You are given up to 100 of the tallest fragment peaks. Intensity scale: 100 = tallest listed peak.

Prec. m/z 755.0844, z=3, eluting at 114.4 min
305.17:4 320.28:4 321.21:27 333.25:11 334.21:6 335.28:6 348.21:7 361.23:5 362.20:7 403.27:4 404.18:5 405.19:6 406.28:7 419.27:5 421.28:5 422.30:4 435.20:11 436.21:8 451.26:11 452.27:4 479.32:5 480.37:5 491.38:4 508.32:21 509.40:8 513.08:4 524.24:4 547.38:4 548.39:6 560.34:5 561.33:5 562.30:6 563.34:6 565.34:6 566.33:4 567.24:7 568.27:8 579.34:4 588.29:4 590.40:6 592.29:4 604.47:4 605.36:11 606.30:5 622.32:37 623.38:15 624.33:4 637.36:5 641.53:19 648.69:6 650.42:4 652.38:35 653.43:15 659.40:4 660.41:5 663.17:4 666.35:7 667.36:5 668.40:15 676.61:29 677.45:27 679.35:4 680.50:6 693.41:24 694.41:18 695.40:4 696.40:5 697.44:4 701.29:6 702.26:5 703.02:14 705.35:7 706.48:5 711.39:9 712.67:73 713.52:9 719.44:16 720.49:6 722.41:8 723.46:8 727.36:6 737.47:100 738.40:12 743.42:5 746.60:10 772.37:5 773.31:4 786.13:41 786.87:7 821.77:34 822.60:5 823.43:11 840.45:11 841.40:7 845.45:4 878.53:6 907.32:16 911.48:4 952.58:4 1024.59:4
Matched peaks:
b10++: 712.67
b11++: 786.13
y3: 622.32
b3: 652.38
b12++: 821.77
y4: 693.41
y2: 508.32
b8++: 641.53
b14++: 907.32
b3 isotope: 653.43
y3 isotope: 623.38
y3-NH3: 605.36
y5-NH3: 823.43
y1: 451.26
y5: 840.45
y2 isotope: 509.40
y5 isotope: 841.40
b1: 406.28
y3-NH3 isotope: 606.30
y1 isotope: 452.27
y6: 911.48
b6: 1024.59
Putative peptide: [+304.2071]-TFVPQFQEAAFANGK[+304.2071]
ID confidence: secure
Elemental formula: C93[13C]14H161N21[15N]4O28
Precursor mass error: +0.9 ppm
Explained intensity: 39%
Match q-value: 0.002
Source protein: BRISC and BRCA1-A complex member 2 (BABAM2, Q9NXR7)
Observed mass: 2262.231 Da

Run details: Organism(s): Homo sapiens. Conditions of this sample: strain: HEK293; material: streptavidin pulldown of cell lysate; extract: biotinylated proteins (BASU proximity labelling, streptavidin enrichment); mixed conditions: ZIKV sfRNA-BoxB or control RNA motif, Zika virus or mock infection. Digestion protease: trypsin. Spectra were recorded on Q Exactive HF using CID fragmentation. Fragment tolerance: 0.5 m/z.